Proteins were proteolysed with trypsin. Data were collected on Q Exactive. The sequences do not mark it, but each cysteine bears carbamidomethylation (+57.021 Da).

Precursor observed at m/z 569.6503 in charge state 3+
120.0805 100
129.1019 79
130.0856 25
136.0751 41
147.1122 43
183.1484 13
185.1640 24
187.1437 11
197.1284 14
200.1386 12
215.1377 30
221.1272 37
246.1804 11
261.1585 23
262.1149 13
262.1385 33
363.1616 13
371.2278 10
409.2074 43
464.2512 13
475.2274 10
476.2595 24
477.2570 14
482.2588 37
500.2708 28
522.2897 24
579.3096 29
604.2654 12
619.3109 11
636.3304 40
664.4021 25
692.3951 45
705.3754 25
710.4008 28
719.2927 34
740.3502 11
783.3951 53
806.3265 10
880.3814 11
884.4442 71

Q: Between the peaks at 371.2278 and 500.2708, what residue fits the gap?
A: Here the gap is 129.0430, a match for glutamate (E) with its residue mass of 129.0426.

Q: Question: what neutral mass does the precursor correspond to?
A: 1705.929 Da, where the mass equals 3 times (m/z − 1.00728).

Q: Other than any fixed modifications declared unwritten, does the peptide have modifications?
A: No, there is none to report.

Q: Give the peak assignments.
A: 147.1122 y1, 262.1385 y2, 409.2074 y3, 522.2897 y4, 636.3304 y5, 783.3951 y6, 884.4442 y7, 371.2278 b3, 500.2708 b4, 710.4008 b6, 129.1019 y1-H2O, 130.0856 y1-NH3, 619.3109 y5-NH3, 482.2588 b4-H2O, 579.3096 b5-H2O, 692.3951 b6-H2O, 215.1377 a2, 261.1585 LF internal, 262.1149 FN internal, 363.1616 TFN internal, 120.0805 imm F

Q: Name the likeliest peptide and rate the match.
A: ELKEPLLTFNLFDK
Posterior probability: 0.99

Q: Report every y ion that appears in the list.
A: y1, y2, y3, y4, y5, y6 and y7.

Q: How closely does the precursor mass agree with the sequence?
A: Calculated m/z: 569.6503; error: 0.0 ppm.